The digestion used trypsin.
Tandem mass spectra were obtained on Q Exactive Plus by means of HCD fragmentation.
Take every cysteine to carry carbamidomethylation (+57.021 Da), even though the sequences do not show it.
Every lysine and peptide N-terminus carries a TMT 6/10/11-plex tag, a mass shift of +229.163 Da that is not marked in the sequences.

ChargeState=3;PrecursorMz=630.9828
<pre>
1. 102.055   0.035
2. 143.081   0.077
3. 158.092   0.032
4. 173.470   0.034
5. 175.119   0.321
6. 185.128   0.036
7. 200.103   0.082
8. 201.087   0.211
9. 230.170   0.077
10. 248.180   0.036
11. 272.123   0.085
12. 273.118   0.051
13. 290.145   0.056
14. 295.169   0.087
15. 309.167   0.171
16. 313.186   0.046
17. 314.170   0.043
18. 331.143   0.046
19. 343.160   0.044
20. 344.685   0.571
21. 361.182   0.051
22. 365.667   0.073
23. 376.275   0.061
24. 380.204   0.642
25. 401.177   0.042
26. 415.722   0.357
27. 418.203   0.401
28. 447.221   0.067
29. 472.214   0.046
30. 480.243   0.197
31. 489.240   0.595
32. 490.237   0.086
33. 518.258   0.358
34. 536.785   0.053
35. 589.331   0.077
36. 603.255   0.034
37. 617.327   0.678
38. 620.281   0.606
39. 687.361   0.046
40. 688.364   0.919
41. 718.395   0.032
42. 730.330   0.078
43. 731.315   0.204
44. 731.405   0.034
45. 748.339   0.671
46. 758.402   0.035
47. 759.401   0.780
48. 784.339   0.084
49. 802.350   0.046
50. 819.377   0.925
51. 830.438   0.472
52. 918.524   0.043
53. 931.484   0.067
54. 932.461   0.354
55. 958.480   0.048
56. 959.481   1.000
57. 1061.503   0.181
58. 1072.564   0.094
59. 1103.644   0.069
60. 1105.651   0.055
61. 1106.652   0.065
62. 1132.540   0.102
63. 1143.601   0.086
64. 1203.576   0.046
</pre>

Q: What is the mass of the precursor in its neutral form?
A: Computed: 1889.927 Da. Method: (m/z − 1.00728) × 3.

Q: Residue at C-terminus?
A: R (arginine).

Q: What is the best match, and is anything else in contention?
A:
#1 GCAVAAAELAQMAGADR | 99%

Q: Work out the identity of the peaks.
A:
- 102.055: imm. E
- 143.081: int AA
- 158.092: y1-NH3
- 175.119: y1
- 185.128: int LA
- 200.103: int AQ
- 201.087: int AE
- 230.170: tag ion
- 272.123: int AAE
- 273.118: y2-NH3
- 290.145: y2
- 313.186: int LAQ
- 314.170: int AEL
- 331.143: int CAV
- 343.160: int AAAE
- 361.182: y3
- 365.667: y7-H2O++
- 401.177: y4-NH3
- 418.203: y4
- 447.221: b2
- 472.214: y5-NH3
- 489.240: y5
- 518.258: b3
- 589.331: a4
- 603.255: y6-NH3
- 617.327: b4
- 620.281: y6
- 688.364: b5
- 730.330: y7-H2O
- 731.315: y7-NH3
- 731.405: a6
- 748.339: y7
- 759.401: b6
- 802.350: y8-NH3
- 819.377: y8
- 830.438: b7
- 931.484: a8
- 932.461: y9
- 959.481: b8
- 1061.503: y10
- 1072.564: b9
- 1132.540: y11
- 1143.601: b10
- 1203.576: y12

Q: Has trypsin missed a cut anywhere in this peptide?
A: No.

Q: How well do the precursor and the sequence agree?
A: The deviation from the calculated m/z of 630.9836 is -1.3 ppm.